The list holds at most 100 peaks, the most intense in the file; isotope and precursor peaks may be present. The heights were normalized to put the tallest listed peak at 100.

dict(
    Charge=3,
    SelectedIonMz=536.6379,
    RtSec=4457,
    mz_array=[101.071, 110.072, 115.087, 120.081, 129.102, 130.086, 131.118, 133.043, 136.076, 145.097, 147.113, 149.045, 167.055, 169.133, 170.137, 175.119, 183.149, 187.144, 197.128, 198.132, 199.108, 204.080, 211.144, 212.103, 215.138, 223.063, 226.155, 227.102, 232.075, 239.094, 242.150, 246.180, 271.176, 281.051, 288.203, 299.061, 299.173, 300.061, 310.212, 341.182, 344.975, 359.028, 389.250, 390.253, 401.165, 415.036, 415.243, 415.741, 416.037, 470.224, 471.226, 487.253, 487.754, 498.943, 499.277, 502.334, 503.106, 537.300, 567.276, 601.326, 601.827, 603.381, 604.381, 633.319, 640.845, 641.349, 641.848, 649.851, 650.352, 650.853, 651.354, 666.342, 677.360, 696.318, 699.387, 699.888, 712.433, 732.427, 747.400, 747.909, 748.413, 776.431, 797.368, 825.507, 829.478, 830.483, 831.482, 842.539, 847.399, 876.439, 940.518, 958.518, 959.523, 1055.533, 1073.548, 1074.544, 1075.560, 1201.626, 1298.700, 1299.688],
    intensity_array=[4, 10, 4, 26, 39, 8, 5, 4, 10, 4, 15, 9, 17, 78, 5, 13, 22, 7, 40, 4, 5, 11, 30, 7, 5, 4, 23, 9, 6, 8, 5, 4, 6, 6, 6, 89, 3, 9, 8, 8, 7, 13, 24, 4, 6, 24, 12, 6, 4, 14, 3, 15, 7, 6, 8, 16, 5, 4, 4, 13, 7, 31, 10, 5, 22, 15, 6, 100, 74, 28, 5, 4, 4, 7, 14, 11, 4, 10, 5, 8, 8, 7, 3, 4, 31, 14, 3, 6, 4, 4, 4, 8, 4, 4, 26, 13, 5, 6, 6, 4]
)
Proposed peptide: LPVPKDEPETLTLR (prob. 0.99)
PTMs: none
Chemical formula: C72H122N18O23
Intensity explained: 52%
Observed mass: 1606.892 Da
Peak assignments: 175.119 is y1, 183.149 is a2, 211.144 is b2, 271.176 is y2-NH3, 288.203 is y2, 310.212 is b3, 341.182 is int PKD, 389.250 is y3, 390.253 is y3 13C, 415.243 is y7++, 415.741 is y7++ 13C, 470.224 is int PKDE, 471.226 is int PKDE 13C, 498.943 is y13+++, 499.277 is y13+++ 13C, 502.334 is y4, 537.300 is int PVPKD, 567.276 is int PKDEP, 601.326 is y10++, 601.827 is y10++ 13C, 603.381 is y5, 604.381 is y5 13C, 640.845 is y11-H2O++, 641.349 is y11-H2O++ 13C, 641.848 is y11-H2O++ 13C2, 649.851 is y11++, 650.352 is y11++ 13C, 650.853 is y11++ 13C2, 651.354 is y11++ 13C3, 666.342 is int PVPKDE, 696.318 is int PKDEPE, 699.387 is y12++, 699.888 is y12++ 13C, 732.427 is y6, 747.909 is y13++, 748.413 is y13++ 13C, 829.478 is y7, 830.483 is y7 13C, 831.482 is y7 13C2, 940.518 is y8-H2O, 958.518 is y8, 959.523 is y8 13C, 1055.533 is y9-H2O, 1073.548 is y9, 1074.544 is y9 13C, 1298.700 is y11

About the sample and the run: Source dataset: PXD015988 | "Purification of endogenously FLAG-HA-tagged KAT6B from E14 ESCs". The sample was taken from Mus musculus. The sample: strain: E14 embryonic stem cells; material: nuclear extract; genotype: endogenous N-terminal FLAG-HA-tagged Kat6b; treatment: FLAG affinity purification, bait KAT6B; extract: anti-FLAG pull-down eluate, in-gel trypsin digest. The proteins had been digested by trypsin. Tandem mass spectra were obtained on Orbitrap Fusion Lumos by means of HCD fragmentation.